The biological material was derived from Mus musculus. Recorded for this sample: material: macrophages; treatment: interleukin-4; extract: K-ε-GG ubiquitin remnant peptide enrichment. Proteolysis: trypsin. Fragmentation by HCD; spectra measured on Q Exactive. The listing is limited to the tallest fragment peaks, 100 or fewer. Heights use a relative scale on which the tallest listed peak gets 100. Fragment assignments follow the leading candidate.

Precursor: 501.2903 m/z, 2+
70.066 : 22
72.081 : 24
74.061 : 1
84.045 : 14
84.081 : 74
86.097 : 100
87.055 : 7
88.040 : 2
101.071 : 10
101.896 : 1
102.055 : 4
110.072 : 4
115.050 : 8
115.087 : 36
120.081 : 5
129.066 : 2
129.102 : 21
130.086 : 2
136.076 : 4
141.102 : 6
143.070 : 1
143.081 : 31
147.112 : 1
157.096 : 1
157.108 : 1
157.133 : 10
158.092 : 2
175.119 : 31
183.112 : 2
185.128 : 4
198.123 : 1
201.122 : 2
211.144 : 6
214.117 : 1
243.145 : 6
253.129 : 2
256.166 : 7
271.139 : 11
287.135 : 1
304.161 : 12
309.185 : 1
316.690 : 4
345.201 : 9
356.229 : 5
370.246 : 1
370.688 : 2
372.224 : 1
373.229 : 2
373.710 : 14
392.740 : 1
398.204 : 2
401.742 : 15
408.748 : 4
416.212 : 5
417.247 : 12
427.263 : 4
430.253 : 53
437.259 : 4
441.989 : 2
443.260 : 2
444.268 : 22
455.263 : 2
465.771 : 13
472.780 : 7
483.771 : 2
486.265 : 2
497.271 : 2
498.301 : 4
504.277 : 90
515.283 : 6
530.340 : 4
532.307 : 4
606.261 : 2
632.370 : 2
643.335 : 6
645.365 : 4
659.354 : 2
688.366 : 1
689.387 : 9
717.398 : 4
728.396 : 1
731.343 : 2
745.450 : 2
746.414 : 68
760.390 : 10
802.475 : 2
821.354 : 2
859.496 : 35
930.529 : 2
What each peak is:
mz,ion
175.12,y1
304.16,y2
417.25,y3
504.28,y4
746.41,y5
373.71,y5++
859.50,y6
430.25,y6++
930.53,y7
465.77,y7++
143.08,b2
256.17,b3
498.30,b4
157.11,y1-H2O
158.09,y1-NH3
287.14,y2-NH3
486.27,y4-H2O
728.40,y5-H2O
115.09,a2
157.13,AL-CO internal
183.11,SL-H2O internal
185.13,AL internal
201.12,SL internal
356.23,LK(gg) internal
427.26,ALK(gg) internal
443.26,LK(gg)S internal
84.05,imm. E-H2O
86.10,imm. L/I
102.06,imm. E
What it could be: {"AALK(gg)SLER": "99%"}
PTMs: a diglycine remnant of ubiquitin on K4
Molecular formula: C42H76N14O14
Calculated monoisotopic mass: 1000.5665 Da
Precursor mass error: -0.5 ppm
Explained intensity: 60%
Cleavages seen: 7 of 7
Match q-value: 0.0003